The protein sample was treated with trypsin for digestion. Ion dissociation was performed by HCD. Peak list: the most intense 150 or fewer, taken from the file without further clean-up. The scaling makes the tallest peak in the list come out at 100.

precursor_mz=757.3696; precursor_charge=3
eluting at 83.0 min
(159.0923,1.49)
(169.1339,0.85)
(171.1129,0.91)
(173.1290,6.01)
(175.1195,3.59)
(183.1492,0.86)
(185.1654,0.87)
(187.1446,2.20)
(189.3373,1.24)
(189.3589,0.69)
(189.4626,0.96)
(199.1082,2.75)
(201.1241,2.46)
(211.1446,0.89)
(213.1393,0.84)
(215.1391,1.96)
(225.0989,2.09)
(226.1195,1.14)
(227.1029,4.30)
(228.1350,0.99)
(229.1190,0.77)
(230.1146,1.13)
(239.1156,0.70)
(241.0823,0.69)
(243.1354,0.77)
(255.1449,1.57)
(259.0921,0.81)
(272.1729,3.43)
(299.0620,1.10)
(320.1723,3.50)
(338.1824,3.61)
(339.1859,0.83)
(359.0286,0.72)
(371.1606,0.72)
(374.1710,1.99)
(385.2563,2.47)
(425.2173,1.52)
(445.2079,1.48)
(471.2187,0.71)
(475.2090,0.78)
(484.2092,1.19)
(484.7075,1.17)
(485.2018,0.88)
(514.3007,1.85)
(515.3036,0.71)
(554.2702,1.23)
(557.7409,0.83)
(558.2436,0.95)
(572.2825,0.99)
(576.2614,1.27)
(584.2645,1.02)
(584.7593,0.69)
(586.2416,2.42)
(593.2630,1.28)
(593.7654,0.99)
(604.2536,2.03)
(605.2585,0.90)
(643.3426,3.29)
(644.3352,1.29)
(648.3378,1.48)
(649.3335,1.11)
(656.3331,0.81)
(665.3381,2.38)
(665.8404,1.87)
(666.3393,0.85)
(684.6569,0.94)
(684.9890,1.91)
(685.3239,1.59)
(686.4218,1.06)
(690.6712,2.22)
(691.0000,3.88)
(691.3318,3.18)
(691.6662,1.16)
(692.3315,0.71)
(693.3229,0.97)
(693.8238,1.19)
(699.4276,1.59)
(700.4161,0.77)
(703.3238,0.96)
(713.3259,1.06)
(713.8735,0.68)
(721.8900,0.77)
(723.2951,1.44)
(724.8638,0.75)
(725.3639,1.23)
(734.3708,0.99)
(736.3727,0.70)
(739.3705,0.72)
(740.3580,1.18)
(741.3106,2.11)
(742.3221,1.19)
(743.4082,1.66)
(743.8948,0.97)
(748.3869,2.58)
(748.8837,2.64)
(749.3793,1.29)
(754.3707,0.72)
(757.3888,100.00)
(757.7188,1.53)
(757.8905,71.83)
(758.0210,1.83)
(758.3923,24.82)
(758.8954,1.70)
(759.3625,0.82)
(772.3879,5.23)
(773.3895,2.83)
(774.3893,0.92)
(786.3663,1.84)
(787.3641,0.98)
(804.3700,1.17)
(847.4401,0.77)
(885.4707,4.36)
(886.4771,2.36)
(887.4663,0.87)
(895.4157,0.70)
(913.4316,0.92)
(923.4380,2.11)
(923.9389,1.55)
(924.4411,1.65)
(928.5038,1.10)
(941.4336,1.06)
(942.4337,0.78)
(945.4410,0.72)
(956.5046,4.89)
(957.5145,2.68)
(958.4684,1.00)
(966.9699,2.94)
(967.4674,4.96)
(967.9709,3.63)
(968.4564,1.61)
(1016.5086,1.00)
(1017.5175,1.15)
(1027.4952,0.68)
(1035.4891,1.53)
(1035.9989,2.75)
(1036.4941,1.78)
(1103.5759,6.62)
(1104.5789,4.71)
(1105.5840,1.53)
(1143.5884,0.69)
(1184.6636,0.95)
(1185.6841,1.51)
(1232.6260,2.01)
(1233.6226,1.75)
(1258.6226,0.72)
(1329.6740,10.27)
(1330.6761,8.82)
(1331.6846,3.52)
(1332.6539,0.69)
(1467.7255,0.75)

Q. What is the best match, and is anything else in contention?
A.
- SIHSFMTHPEFAIEEELPR (0.99)

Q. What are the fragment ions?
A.
a2: 173.1290
y1: 175.1195
internal LP-CO: 183.1492
internal PE-CO: 199.1082
b2: 201.1241
internal LP: 211.1446
internal IE-CO: 215.1391
internal HS: 225.0989
internal PE: 227.1029
internal TH: 239.1156
internal EE-H2O: 241.0823
internal IE: 243.1354
y2-NH3: 255.1449
internal EE: 259.0921
y2: 272.1729
b3-H2O: 320.1723
b3: 338.1824
b3 13C: 339.1859
internal PEF: 374.1710
y3: 385.2563
b4: 425.2173
internal PEFA: 445.2079
b8^2+: 471.2187
y4: 514.3007
y4 13C: 515.3036
b5-H2O: 554.2702
b5: 572.2825
b10^2+: 584.2645
y5: 643.3426
y11-H2O^2+: 656.3331
y11^2+: 665.3381
y11^2+ 13C: 665.8404
y11^2+ 13C2: 666.3393
b12^2+: 693.3229
b12^2+ 13C: 693.8238
b6: 703.3238
y12-H2O^2+: 724.8638
y12-NH3^2+: 725.3639
y6-H2O: 754.3707
y6: 772.3879
y6 13C: 773.3895
y6 13C2: 774.3893
b7-H2O: 786.3663
b7-H2O 13C: 787.3641
b7: 804.3700
y7: 885.4707
y7 13C: 886.4771
a8: 913.4316
y15^2+: 923.4380
y15^2+ 13C: 923.9389
y15^2+ 13C2: 924.4411
b8: 941.4336
b8 13C: 942.4337
y8: 956.5046
y8 13C: 957.5145
y16^2+: 966.9699
y16^2+ 13C: 967.4674
y16^2+ 13C2: 967.9709
y17^2+: 1035.4891
y17^2+ 13C: 1035.9989
y17^2+ 13C2: 1036.4941
y9: 1103.5759
y9 13C: 1104.5789
y9 13C2: 1105.5840
y10: 1232.6260
y10 13C: 1233.6226
y11: 1329.6740
y11 13C: 1330.6761
y11 13C2: 1331.6846

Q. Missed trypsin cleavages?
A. Missed cleavages: none.

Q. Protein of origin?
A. Plasma membrane calcium-transporting ATPase 4 (ATP2B4, P23634), residues 1162 to 1180.